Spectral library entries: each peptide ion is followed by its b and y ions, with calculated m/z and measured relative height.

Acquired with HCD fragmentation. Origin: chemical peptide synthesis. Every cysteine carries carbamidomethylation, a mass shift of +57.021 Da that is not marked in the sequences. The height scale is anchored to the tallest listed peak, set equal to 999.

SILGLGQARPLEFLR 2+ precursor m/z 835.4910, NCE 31
```text
(175.119; 999) y1
(201.123; 472) b2
(288.203; 109) y2
(314.207; 73) b3
(371.229; 309) b4
(435.271; 509) y3
(484.313; 54) b5
(501.298; 54) y8²⁺
(564.314; 36) y4
(593.838; 91) y10²⁺
(650.380; 36) y11²⁺
(678.891; 109) y12²⁺
(735.433; 182) y13²⁺
(740.430; 36) b8
(774.451; 672) y6
(896.531; 309) b9
(1106.668; 73) b11
(1235.711; 436) b12
(1382.779; 109) b13
(1495.863; 418) b14
```

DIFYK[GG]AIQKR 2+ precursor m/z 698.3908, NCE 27
```text
(175.119; 120) y1
(229.118; 200) b2
(303.214; 90) y2
(376.187; 220) b3
(429.269; 80) y6²⁺
(431.272; 190) y3
(510.801; 320) y7²⁺
(539.250; 30) b4
(544.357; 150) y4
(584.335; 999) y8²⁺
(615.394; 420) y5
(640.877; 170) y9²⁺
(781.388; 50) b5
(852.425; 40) b6
(857.532; 350) y6
(965.509; 40) b7
(1020.595; 290) y7
(1093.568; 20) b8
(1167.663; 190) y8
(1221.663; 20) b9
```

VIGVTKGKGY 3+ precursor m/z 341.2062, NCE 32
```text
(182.081; 500) y1
(213.160; 60) b2
(239.103; 180) y2
(270.181; 90) b3
(276.661; 50) y5²⁺
(327.184; 360) y6²⁺
(367.198; 340) y3
(376.719; 140) y7²⁺
(405.229; 470) y8²⁺
(424.219; 959) y4
(461.771; 80) y9²⁺
(552.314; 699) y5
(653.362; 999) y6
(752.430; 100) y7
(809.452; 460) y8
```

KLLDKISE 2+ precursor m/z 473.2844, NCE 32
```text
(148.060; 312) y1
(235.092; 832) y2
(242.186; 167) b2
(348.177; 42) y3
(355.270; 104) b3
(356.242; 21) b6²⁺
(399.758; 83) b7²⁺
(470.297; 999) b4
(476.271; 208) y4
(591.298; 312) y5
(598.392; 229) b5
(704.383; 770) y6
(711.476; 208) b6
(798.508; 42) b7
(817.467; 416) y7
```

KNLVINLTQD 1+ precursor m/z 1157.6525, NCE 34
```text
(243.145; 290) b2
(262.103; 180) y2
(356.229; 529) b3
(363.151; 210) y3
(455.298; 879) b4
(476.235; 50) y4
(568.382; 999) b5
(590.278; 50) y5
(682.425; 410) b6
(703.362; 60) y6
(795.509; 490) b7
(802.430; 20) y7
(896.556; 220) b8
(1024.615; 110) b9
```

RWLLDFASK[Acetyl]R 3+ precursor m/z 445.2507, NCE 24
```text
(175.119; 50) y1
(216.632; 60) y3²⁺
(252.150; 100) y4²⁺
(285.182; 20) b4²⁺
(325.685; 130) y5²⁺
(342.695; 20) b5²⁺
(343.188; 30) b2
(345.224; 90) y2
(416.229; 20) b6²⁺
(432.257; 999) y3
(456.272; 450) b3
(503.294; 739) y4
(569.356; 200) b4
(650.362; 250) y5
(684.383; 959) b5
(765.389; 190) y6
(831.451; 350) b6
(902.488; 30) b7
```

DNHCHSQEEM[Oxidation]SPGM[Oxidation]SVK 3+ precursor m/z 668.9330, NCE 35
```text
(147.113; 440) y1
(230.077; 150) b2
(246.181; 90) y2
(317.665; 370) y6²⁺
(332.616; 210) b5²⁺
(333.213; 150) y3
(367.136; 260) b3
(376.132; 190) b6²⁺
(440.162; 450) b7²⁺
(480.249; 40) y4
(504.683; 629) b8²⁺
(527.167; 120) b4
(537.270; 120) y5
(569.204; 669) b9²⁺
(634.323; 999) y6
(642.722; 270) b10²⁺
(664.226; 340) b5
(686.238; 200) b11²⁺
(721.355; 509) y7
(751.258; 140) b6
(763.275; 110) b13²⁺
(868.390; 240) y8
(879.316; 90) b7
(880.309; 120) b15²⁺
(997.433; 120) y9
(1008.359; 70) b8
(1126.475; 80) y10
(1137.401; 80) b9
```

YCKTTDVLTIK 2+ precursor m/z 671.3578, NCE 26
```text
(147.113; 230) y1
(260.197; 200) y2
(324.101; 879) b2
(361.245; 170) y3
(452.196; 110) b3
(474.329; 80) y4
(509.811; 370) y9²⁺
(541.763; 40) b9²⁺
(553.244; 140) b4
(573.397; 250) y5
(589.826; 759) y10²⁺
(688.424; 70) y6
(769.319; 170) b6
(789.472; 260) y7
(868.387; 80) b7
(890.519; 999) y8
(981.471; 130) b8
(1018.614; 989) y9
(1082.519; 130) b9
(1178.645; 40) y10
(1195.603; 80) b10
```